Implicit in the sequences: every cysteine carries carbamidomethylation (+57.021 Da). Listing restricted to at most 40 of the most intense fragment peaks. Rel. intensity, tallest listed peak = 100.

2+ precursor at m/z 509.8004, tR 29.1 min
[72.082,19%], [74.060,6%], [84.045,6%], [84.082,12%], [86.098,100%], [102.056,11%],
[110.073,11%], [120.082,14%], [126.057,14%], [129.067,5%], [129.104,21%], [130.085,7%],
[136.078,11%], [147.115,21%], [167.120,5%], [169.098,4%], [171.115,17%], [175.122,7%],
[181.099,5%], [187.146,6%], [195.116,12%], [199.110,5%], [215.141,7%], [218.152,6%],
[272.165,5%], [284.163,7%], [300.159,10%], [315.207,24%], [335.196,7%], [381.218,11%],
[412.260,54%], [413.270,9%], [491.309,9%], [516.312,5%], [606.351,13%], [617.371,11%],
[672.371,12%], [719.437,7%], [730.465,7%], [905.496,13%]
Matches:
#1 LGEISALTSK	secure, 99%
Modified residues: none; Molecular formula: C44H79N11O16; Error: +15.3 ppm; Taxon: Homo sapiens; Neutral mass: 1017.586 Da
Fragment matches:
74.06 imm. T
84.05 imm. E-H2O
84.08 imm. K-NH3
86.10 imm. L/I
102.06 imm. E
129.10 y1-H2O
130.09 y1-NH3
147.12 y1
171.12 b2
272.17 a3
300.16 b3
335.20 y3
606.35 y6
719.44 y7
905.50 y9

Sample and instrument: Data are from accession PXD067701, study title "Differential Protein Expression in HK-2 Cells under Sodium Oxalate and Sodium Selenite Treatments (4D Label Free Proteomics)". This one is from Homo sapiens. Conditions of this sample: strain: HK-2; material: cells. Proteolysis: trypsin. Acquisition details: instrument Q Exactive, fragmentation HCD.